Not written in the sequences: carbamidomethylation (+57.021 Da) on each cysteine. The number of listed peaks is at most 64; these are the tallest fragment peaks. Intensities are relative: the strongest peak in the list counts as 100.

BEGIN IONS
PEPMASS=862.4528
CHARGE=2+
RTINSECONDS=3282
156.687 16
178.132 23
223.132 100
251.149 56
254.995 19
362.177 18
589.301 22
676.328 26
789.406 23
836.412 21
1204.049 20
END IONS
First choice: HIESQIQVLSGGEQAK
Estimated confidence: 0.90
Molecular formula: C73H122N22O26; Calculated monoisotopic mass: 1722.8901 Da; Mass error: +0.6 ppm; Bond coverage: 5 of 15; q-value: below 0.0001; Protein: ABC transporter, ATP-binding protein (SPD_0671, A0A0H2ZN36); Residues: 432-447; Taxon: Streptococcus pneumoniae; Measured neutral mass: 1722.891 Da; Stretches of unproven order: H1-I2, E3-Q7, G11-K16
Peaks accounted for: b2 251.149 | b3-H2O 362.177 | y6 589.301 | y7 676.328 | y8 789.406 | b7 836.412

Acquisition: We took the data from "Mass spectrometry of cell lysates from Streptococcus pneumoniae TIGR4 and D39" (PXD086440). The study's record names Streptococcus pneumoniae TIGR4 and Streptococcus pneumoniae D39. Conditions of this sample: strain: D39; genotype: wild type; material: cell lysate; extract: size-exclusion fractions 4-5, >10 kDa, SDS-PAGE band. Digestion protease: trypsin. Instrument = Q Exactive HF.